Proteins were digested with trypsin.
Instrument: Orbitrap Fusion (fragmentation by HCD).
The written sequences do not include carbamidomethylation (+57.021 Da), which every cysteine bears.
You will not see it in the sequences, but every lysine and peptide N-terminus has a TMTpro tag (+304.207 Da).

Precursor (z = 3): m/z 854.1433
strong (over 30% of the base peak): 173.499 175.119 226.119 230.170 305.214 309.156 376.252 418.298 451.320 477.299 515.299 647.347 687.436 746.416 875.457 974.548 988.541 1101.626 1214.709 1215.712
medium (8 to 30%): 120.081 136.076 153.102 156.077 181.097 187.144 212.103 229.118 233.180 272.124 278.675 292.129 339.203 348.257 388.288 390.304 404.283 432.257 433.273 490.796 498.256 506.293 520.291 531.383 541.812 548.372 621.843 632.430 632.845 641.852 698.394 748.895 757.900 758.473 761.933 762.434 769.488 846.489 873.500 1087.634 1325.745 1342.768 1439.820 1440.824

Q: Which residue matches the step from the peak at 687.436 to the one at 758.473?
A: A residue mass of 71.037, that of alanine (A), matches the observed gap of 71.037.

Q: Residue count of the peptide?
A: The peptide has 21 residues.

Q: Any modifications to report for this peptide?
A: Yes. To report: oxidation on M7.

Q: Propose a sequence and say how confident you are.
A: ATPLADM[+15.9949]TPQLLLEVSQGLSR (high)

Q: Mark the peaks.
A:
y1 175.119
whole tag 305.214
int. PQL 339.203
a1 348.257
b1 376.252
y4 432.257
b2 477.299
y6 647.347
b4 687.436
y7 746.416
b5 758.473
y14-18^2+ 761.933
y14-18^2+ iso1 762.434
b6 873.500
y8 875.457
y9 988.541
y10 1101.626
y11 1214.709
y11 iso1 1215.712
y12-17 1325.745
y12 1342.768
y13 1439.820
y13 iso1 1440.824

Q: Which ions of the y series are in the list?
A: y1, y4, y6, y7, y8, y9, y10, y11, y12 and y13.

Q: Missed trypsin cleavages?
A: It has none.